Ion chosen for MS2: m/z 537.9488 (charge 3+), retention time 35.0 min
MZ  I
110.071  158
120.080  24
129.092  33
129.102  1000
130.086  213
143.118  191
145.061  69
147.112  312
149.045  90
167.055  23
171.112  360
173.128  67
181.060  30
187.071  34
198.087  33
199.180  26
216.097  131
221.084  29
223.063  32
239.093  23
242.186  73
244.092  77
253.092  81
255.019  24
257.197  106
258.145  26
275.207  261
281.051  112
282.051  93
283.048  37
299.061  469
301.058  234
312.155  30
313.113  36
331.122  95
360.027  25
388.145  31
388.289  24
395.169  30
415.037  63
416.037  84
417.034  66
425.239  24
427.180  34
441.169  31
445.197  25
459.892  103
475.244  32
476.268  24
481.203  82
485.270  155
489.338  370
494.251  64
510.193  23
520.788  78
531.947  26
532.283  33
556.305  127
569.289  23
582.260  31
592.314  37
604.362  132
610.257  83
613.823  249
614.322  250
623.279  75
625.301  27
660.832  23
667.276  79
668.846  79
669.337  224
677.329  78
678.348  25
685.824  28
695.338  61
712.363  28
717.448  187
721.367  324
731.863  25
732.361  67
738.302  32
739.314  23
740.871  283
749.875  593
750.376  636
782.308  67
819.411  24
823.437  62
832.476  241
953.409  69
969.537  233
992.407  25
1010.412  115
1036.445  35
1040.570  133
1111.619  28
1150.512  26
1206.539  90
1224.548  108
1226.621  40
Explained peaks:
mz,ion
147.112,y1
275.207,y2
388.289,y3
489.338,y4
604.362,y5
717.448,y6
832.476,y7
969.537,y8
485.270,y8^2
1040.570,y9
520.788,y9^2
1111.619,y10
556.305,y10^2
613.823,y11^2
721.367,y13^2
749.875,y14^2
171.112,b2
258.145,b3
1224.548,b12
129.102,y1-H2O
130.086,y1-NH3
257.197,y2-H2O
476.268,y8-H2O^2
668.846,y12-H2O^2
669.337,y12-NH3^2
712.363,y13-H2O^2
740.871,y14-H2O^2
1206.539,b12-H2O
143.118,a2
531.947,parent-H2O^3
145.061,int. GS
187.071,int. DA
198.087,int. SQ-H2O
216.097,int. SQ
242.186,int. LK
244.092,int. QD
253.092,int. HD
313.113,int. SQD-H2O
331.122,int. SQD
388.145,int. GSQD
395.169,int. DAAH
481.203,int. HDLD
110.071,imm H
532.283,parent-H2O^3 M+1
614.322,y11^2 M+1
750.376,y14^2 M+1
Top candidate: LGSQDAAHDLDTLKK 99%
Mods: none
Formula: C68H114N20O25
Precursor mass error: -1.1 ppm
Bonds covered: 14 of 14
Protein match: Dual specificity protein phosphatase 19 (DUSP19, Q8WTR2)
Organism: Homo sapiens
Residues whose order the peaks leave open: none

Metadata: This sample is of Homo sapiens origin. Acquired with HCD fragmentation.